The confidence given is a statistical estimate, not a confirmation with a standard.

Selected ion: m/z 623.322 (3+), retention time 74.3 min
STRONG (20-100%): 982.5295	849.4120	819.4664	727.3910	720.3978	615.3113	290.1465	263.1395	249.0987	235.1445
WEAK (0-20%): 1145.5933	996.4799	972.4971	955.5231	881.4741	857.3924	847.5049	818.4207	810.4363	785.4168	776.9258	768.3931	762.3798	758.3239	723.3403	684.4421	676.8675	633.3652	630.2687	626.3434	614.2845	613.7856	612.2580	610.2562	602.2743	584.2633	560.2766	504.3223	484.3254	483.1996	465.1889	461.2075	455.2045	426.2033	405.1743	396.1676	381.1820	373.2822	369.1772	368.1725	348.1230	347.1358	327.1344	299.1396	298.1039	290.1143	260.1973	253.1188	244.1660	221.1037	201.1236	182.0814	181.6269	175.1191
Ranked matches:
#1 EGEVTTMYREDLALLK, probability 0.90
Calculated monoisotopic mass: 1866.9397 Da; Intensity explained: 7%; Cleavages seen: 6 of 15; Protein match: ATP-dependent RNA helicase SUPV3L1, mitochondrial (Supv3l1, G3H6T7); Residues: 480-495; Organism: Cricetulus griseus
Fragment ions: 260.1973: y2, 373.2822: y3, 626.3434: y10++, 676.8675: y11++, 727.3910: y12++, 776.9258: y13++, 298.1039: b3-H2O
Probable second peptide in the scan: VYYVSEMILK, 2+, precursor 622.83. Ions: 263.1395: b2, 426.2033: b3, 504.3223: y4, 633.3652: y5, 720.3978: y6, 819.4664: y7, 982.5295: y8, 1145.5933: y9

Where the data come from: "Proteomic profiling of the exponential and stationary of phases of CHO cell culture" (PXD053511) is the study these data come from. Taxonomy: Cricetulus griseus. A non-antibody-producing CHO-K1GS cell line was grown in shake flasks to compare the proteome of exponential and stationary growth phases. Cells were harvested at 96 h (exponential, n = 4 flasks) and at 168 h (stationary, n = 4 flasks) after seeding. Sample details: strain: CHO-K1GS (non-antibody producing); material: cell pellet; medium: CD FortiCHO with 4 mM L-glutamine; treatment: cycloheximide before harvest; dose: 100 µg/ml for 5 min; time: 96 h (exponential phase). The digesting enzyme was trypsin. Mass spectrometer Orbitrap Eclipse, fragmentation HCD.